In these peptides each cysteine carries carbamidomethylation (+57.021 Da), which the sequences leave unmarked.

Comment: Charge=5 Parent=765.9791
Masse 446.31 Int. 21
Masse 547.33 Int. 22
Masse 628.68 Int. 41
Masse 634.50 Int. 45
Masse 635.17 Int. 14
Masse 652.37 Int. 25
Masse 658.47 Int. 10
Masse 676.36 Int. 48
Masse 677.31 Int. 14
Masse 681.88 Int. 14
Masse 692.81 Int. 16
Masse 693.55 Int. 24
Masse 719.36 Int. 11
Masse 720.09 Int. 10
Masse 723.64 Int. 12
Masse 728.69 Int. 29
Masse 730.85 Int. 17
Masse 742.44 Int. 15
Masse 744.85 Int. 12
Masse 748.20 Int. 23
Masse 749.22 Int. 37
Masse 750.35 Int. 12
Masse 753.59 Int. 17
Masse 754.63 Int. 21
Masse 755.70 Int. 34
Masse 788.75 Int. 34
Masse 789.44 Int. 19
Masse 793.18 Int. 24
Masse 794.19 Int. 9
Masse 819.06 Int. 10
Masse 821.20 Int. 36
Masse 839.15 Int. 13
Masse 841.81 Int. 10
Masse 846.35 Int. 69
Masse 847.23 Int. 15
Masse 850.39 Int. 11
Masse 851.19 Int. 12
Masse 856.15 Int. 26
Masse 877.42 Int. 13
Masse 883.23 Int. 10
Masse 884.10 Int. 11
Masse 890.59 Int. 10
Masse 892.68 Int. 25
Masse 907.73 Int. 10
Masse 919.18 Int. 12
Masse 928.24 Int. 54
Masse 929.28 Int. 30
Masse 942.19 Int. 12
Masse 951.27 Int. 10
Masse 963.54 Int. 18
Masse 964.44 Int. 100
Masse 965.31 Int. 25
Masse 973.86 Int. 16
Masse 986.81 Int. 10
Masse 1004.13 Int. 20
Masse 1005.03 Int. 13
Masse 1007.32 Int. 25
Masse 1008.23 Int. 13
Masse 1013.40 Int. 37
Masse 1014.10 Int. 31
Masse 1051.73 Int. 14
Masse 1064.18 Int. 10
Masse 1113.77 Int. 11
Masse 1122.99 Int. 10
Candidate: HLVIPHLGASTEEAEDNSAAM(ox)AADTVKDFLETGTIR
Confidence: confident, 99%
PTMs: oxidation on M21
Formula: C163H261N45O59S
Monoisotopic mass: 3824.8527 Da
Mass error: +1.7 ppm
Share of listed intensity explained: 32%
Cleavages seen: 11 of 35
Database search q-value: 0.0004
Neutral mass: 3824.859 Da
Order taken from the database: H1-E15, A20-K27, G33-R36
Labelled peaks:
Masse 446.31 Int. 21 "y4"
Masse 547.33 Int. 22 "y5"
Masse 628.68 Int. 41 "?"
Masse 634.50 Int. 45 "b18^3+"
Masse 635.17 Int. 14 "?"
Masse 652.37 Int. 25 "?"
Masse 658.47 Int. 10 "?"
Masse 676.36 Int. 48 "y6"
Masse 677.31 Int. 14 "y6 iso1"
Masse 681.88 Int. 14 "?"
Masse 692.81 Int. 16 "?"
Masse 693.55 Int. 24 "?"
Masse 719.36 Int. 11 "?"
Masse 720.09 Int. 10 "?"
Masse 723.64 Int. 12 "?"
Masse 728.69 Int. 29 "?"
Masse 730.85 Int. 17 "?"
Masse 742.44 Int. 15 "?"
Masse 744.85 Int. 12 "?"
Masse 748.20 Int. 23 "y21^3+ or y13^2+"
Masse 749.22 Int. 37 "?"
Masse 750.35 Int. 12 "?"
Masse 753.59 Int. 17 "?"
Masse 754.63 Int. 21 "?"
Masse 755.70 Int. 34 "?"
Masse 788.75 Int. 34 "?"
Masse 789.44 Int. 19 "y7"
Masse 793.18 Int. 24 "b15^2+"
Masse 794.19 Int. 9 "?"
Masse 819.06 Int. 10 "?"
Masse 821.20 Int. 36 "?"
Masse 839.15 Int. 13 "?"
Masse 841.81 Int. 10 "?"
Masse 846.35 Int. 69 "?"
Masse 847.23 Int. 15 "?"
Masse 850.39 Int. 11 "?"
Masse 851.19 Int. 12 "?"
Masse 856.15 Int. 26 "?"
Masse 877.42 Int. 13 "?"
Masse 883.23 Int. 10 "?"
Masse 884.10 Int. 11 "?"
Masse 890.59 Int. 10 "?"
Masse 892.68 Int. 25 "?"
Masse 907.73 Int. 10 "b17^2+"
Masse 919.18 Int. 12 "?"
Masse 928.24 Int. 54 "y17^2+"
Masse 929.28 Int. 30 "?"
Masse 942.19 Int. 12 "?"
Masse 951.27 Int. 10 "b18^2+"
Masse 963.54 Int. 18 "y18^2+ or y27^3+"
Masse 964.44 Int. 100 "b28^3+"
Masse 965.31 Int. 25 "?"
Masse 973.86 Int. 16 "?"
Masse 986.81 Int. 10 "b19^2+"
Masse 1004.13 Int. 20 "?"
Masse 1005.03 Int. 13 "?"
Masse 1007.32 Int. 25 "?"
Masse 1008.23 Int. 13 "?"
Masse 1013.40 Int. 37 "?"
Masse 1014.10 Int. 31 "?"
Masse 1051.73 Int. 14 "y9"
Masse 1064.18 Int. 10 "y20^2+"
Masse 1113.77 Int. 11 "?"
Masse 1122.99 Int. 10 "?"

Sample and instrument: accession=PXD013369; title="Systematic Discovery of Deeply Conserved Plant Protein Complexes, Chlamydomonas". organism=Chlamydomonas reinhardtii. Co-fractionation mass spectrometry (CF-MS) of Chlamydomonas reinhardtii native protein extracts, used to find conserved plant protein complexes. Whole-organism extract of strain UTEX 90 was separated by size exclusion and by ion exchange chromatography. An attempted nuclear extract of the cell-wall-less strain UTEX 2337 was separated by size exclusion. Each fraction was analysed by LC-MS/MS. Sample details: run type: fraction series; strain: UTEX 2337 (cell wall-less); material: whole cells; extract: nuclear extract (CelLytic PN kit); method: size exclusion fractionation (BioSep-SEC-s4000), Orbitrap Fusion; fraction: 27. Enzymatic digestion was performed using trypsin. Fragment m/z values are accurate only to about 0.5.